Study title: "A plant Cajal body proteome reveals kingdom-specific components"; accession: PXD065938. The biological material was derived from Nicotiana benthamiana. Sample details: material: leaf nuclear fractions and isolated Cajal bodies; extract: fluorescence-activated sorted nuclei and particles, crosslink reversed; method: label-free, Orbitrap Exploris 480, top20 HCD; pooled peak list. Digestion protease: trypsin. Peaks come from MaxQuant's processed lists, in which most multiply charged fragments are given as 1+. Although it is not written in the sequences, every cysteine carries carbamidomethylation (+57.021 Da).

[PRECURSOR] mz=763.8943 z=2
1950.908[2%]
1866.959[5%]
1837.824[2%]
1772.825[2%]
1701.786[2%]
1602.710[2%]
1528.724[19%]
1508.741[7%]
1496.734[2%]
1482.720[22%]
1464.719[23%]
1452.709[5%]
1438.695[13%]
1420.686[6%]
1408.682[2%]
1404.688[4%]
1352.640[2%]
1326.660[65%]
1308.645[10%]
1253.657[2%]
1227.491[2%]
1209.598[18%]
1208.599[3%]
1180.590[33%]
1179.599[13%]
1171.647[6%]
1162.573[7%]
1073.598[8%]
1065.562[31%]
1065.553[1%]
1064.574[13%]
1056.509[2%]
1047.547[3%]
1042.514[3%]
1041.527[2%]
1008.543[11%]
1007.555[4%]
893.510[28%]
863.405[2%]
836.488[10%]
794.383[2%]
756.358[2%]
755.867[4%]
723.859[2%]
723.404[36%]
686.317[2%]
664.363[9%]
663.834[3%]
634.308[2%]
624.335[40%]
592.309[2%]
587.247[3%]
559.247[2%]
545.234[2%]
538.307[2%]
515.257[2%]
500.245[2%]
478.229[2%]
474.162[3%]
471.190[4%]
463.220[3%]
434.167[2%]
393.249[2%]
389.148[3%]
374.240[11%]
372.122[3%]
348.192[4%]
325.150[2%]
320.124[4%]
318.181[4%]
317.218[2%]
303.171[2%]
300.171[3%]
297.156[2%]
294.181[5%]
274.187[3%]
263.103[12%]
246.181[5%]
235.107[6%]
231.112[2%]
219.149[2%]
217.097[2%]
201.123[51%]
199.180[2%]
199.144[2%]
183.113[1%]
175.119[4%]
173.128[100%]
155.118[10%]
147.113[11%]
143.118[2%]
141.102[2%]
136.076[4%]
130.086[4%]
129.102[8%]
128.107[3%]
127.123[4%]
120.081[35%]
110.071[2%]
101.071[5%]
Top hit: TVFDGNGLVSYGAVK [0.99]
Mods: none | Share of listed intensity explained: 57% | Cleavages seen: 12 of 14 | Protein match: Nuclear pore complex protein Nup43a (NbNup43a, W6JJA8) | Residues: 169-183 | Neutral mass: 1525.774 Da | Stretches of unproven order: T1-V2, S10-Y11
Explained peaks: 147.113 -> y1, 246.181 -> y2, 317.218 -> y3, 374.240 -> y4, 624.335 -> y6, 723.404 -> y7, 836.488 -> y8, 893.510 -> y9, 1007.555 -> y10, 1064.574 -> y11, 1179.599 -> y12, 1326.660 -> y13, 663.834 -> y13(2+), 201.123 -> b2, 348.192 -> b3, 463.220 -> b4, 129.102 -> y1-H2O, 130.086 -> y1-NH3, 1047.547 -> y11-NH3, 1162.573 -> y12-NH3, 183.113 -> b2-H2O, 173.128 -> a2, 235.107 -> int(FD-CO), 263.103 -> int(FD), 320.124 -> int(FDG), 434.167 -> int(FDGN), 120.081 -> F immonium, 136.076 -> Y immonium